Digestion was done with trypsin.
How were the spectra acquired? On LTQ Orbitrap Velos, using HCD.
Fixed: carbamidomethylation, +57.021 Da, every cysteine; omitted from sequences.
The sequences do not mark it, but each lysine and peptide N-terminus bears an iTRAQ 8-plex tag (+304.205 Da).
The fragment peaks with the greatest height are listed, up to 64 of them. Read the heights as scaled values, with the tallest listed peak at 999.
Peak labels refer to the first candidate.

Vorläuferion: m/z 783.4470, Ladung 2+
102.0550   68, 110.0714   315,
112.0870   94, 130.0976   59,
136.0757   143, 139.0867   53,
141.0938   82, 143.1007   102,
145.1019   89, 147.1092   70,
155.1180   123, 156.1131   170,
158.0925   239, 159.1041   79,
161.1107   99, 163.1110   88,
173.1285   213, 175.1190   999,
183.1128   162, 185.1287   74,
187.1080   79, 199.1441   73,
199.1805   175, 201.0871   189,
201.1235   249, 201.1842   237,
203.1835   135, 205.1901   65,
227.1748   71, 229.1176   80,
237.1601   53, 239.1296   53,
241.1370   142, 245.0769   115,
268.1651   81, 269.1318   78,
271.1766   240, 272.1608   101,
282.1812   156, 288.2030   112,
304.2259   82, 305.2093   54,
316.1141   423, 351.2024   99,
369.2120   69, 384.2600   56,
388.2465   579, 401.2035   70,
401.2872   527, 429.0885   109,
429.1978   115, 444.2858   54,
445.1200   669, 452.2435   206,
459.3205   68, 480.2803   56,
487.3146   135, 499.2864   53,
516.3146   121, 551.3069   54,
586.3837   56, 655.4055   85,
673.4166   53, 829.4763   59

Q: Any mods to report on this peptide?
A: Yes, namely oxidation on M1.

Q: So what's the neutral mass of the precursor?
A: Applying (m/z − 1.00728) × 2 yields 1564.879 Da.

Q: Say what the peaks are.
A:
* 175.1190 = y1
* 288.2030 = y2
* 401.2872 = y3
* 516.3146 = y4
* 829.4763 = y7
* 452.2435 = b1
* 158.0925 = y1-NH3
* 271.1766 = y2-NH3
* 384.2600 = y3-NH3
* 499.2864 = y4-NH3
* 487.3146 = b2-CH4SO
* 586.3837 = b3-CH4SO
* 673.4166 = b4-CH4SO
* 272.1608 = SIA internal
* 316.1141 = AED internal
* 401.2035 = SIAE internal
* 429.1978 = IAED internal
* 102.0550 = Imm-E
* 112.0870 = Imm-R-NH3
* 305.2093 = whole tag

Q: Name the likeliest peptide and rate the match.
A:
* M[Oxidation]VVSIAEDLLR, near certain, 99%